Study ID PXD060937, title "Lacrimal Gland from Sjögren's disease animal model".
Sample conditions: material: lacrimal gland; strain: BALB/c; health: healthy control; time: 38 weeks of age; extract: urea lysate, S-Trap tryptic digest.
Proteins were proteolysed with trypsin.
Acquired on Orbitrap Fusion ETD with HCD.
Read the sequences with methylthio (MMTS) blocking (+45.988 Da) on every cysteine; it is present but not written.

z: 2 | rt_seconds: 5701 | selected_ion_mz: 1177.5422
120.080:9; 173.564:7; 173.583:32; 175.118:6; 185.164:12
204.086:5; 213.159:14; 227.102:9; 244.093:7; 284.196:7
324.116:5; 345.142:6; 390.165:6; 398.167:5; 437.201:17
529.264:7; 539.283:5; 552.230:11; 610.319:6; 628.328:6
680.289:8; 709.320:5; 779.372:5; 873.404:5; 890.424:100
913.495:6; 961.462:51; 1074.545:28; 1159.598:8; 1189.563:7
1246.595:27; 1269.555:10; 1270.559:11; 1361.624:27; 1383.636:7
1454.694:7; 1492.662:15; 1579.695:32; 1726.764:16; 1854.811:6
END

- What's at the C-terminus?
  Arginine (R)

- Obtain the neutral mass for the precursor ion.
  From (m/z − 1.00728) × 2 we get 2353.070 Da.

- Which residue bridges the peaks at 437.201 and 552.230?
  Peak-to-peak difference 115.029; matches aspartate (D), residue mass 115.027.

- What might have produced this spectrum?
  LVATDGAFSMDGDIAPLQDICR - 99%

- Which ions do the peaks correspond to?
  890.424 [y7] | 961.462 [y8] | 1579.695 [y14] | 1074.545 [y9] | 1361.624 [y12] | 1246.595 [y11] | 437.201 [y3] | 1726.764 [y15] | 1492.662 [y13] | 213.159 [b2] | 185.164 [a2] | 552.230 [y4] | 120.080 [F immonium] | 680.289 [y5] | 244.093 [int(QD)] | 1189.563 [y10] | 284.196 [b3] | 628.328 [b7] | 610.319 [b7-18] | 175.118 [y1] | 345.142 [int(ATDG)] | 1854.811 [y17] | 324.116 [y2] | 873.404 [y7-17] | 539.283 [b6-18]